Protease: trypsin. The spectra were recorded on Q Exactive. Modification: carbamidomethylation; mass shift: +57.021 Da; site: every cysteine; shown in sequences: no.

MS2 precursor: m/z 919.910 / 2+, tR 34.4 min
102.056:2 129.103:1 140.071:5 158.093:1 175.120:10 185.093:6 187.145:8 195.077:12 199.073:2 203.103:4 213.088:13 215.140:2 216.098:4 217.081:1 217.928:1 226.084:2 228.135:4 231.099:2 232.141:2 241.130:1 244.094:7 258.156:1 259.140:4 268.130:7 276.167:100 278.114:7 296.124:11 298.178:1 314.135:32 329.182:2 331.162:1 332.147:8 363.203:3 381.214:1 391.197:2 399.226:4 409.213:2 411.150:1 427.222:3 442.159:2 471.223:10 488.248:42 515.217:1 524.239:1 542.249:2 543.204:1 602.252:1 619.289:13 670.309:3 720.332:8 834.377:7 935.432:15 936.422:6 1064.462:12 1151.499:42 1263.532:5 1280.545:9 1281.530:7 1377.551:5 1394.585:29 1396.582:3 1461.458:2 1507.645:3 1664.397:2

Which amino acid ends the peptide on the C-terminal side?
R = arginine.

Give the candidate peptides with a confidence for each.
* ETTLNESETNTMPDTR - 99%

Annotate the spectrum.
102.056 a1, 158.093 y1-NH3, 175.120 y1, 187.145 int(TL-CO), 199.073 int(ES-H2O), 203.103 a2, 213.088 b2-H2O, 215.140 int(TL), 216.098 int(TN), 217.081 int(ES), 226.084 int(NE-H2O), 228.135 int(LN), 231.099 b2, 244.094 int(NE), 258.156 y2-H2O, 259.140 y2-NH3, 276.167 y2, 314.135 b3-H2O, 329.182 int(TLN), 332.147 b3, 391.197 y3, 427.222 b4-H2O, 471.223 y4-NH3, 488.248 y4, 542.249 b5-NH3, 602.252 y5-NH3, 619.289 y5, 670.309 b6-H2O, 720.332 y6, 834.377 y7, 935.432 y8, 1064.462 y9, 1151.499 y10, 1263.532 y11-NH3, 1280.545 y11, 1377.551 y12-NH3, 1394.585 y12, 1507.645 y13